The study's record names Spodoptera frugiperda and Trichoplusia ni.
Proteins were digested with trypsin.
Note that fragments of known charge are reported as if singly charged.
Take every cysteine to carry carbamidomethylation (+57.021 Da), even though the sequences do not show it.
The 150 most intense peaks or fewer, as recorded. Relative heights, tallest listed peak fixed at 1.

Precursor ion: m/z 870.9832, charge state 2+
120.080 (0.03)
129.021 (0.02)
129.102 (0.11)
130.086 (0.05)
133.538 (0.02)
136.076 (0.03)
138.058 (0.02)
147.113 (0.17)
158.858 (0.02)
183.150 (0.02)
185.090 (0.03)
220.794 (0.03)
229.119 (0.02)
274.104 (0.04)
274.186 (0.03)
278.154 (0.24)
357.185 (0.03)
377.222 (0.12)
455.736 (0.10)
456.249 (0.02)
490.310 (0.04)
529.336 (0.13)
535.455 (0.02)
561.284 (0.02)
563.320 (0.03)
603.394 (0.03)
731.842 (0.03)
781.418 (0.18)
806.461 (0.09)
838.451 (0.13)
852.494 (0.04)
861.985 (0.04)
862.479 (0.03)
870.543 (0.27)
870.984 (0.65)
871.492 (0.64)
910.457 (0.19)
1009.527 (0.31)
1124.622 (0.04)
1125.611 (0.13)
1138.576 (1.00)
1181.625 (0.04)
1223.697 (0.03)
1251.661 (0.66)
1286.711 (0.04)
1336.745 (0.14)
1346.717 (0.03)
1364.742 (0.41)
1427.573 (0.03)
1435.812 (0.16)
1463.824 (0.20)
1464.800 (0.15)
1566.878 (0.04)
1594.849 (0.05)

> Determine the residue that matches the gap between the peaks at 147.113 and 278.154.
Gap: 131.041 | Match: methionine (M) | Residue mass: 131.040

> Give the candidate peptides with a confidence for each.
EARVPIDEVELLVMK
Est. probability: 99%

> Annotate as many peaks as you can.
  129.10 y1-H2O
  130.09 y1-NH3
  147.11 y1
  229.12 internal ID
  278.15 y2
  357.19 b3
  377.22 y3
  455.74 b8++
  456.25 b4
  490.31 y4
  561.28 b10-NH3++
  603.39 y5
  781.42 b7
  806.46 y14++
  861.99 precursor-H2O++
  862.48 precursor-H2O++ 13C
  870.98 precursor++
  871.49 precursor++ 13C
  910.46 b8
  1009.53 b9
  1138.58 b10
  1251.66 b11
  1336.75 a12
  1346.72 b12-H2O
  1364.74 b12
  1435.81 a13
  1463.82 b13
  1594.85 b14

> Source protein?
26S proteasome non-ATPase regulatory subunit 13 (LOC118280467, A0A2H1VPB4, Spodoptera frugiperda), residues 308 to 322.

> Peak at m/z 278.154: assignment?
m/z 278.154 corresponds to y2, i.e. the last 2 residues (MK), charge 1+.

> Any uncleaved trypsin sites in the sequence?
1 skipped, after R3.

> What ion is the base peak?
The signal at m/z 1138.576 corresponds to b10, namely the first 10 residues (EARVPIDEVE), charge 1+.